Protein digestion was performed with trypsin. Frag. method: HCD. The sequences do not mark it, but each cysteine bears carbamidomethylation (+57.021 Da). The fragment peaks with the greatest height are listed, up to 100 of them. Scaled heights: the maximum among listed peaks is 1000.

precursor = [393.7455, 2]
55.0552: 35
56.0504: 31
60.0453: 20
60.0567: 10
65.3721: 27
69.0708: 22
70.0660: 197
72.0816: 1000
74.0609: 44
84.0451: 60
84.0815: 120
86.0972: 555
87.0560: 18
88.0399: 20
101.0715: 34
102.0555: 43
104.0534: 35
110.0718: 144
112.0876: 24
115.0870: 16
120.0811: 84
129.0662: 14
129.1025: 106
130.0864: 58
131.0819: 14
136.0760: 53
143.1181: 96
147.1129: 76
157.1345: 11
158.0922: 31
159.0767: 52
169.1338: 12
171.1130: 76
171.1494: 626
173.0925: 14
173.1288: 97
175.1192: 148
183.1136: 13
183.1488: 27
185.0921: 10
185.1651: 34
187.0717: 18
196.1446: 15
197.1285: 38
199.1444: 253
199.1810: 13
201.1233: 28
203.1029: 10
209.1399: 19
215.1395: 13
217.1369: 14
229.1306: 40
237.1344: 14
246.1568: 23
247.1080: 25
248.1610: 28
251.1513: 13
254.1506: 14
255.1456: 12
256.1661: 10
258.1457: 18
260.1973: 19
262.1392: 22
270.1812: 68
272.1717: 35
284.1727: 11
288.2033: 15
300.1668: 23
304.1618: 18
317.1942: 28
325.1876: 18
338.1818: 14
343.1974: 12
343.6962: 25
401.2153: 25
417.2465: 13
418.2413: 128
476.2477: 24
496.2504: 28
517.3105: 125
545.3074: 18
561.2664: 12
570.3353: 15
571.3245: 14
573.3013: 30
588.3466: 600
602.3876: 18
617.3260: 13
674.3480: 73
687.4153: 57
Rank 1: VVAVTAAR
Est. probability: 99%
Formula: C34H63N11O10
Calculated monoisotopic mass: 785.4759 Da
Precursor error: +0.6 ppm
Explained intensity: 58%
What each peak is: {"immonium V": 72.0816, "a2+": 171.1494, "y6+": 588.3466, "b2+": 199.1444, "y1+": 175.1192, "y4+": 418.2413, "y5+": 517.3105, "internal-VT-CO": 173.1288, "internal-VA-CO": 143.1181, "internal-VA": 171.1130, "b3+": 270.1812, "y7+": 687.4153, "immonium T": 74.0609, "y2-NH3+": 229.1306, "y1-NH3+": 158.0922, "internal-VT": 201.1233, "y3+": 317.1942, "y4-NH3+": 401.2153, "immonium R-NH3": 112.0876, "y3-NH3+": 300.1668, "y2+": 246.1568, "y6-H2O+": 570.3353, "y6-NH3+": 571.3245, "internal-TA": 173.0925, "internal-VT-H2O": 183.1136, "internal-AVTA": 343.1974}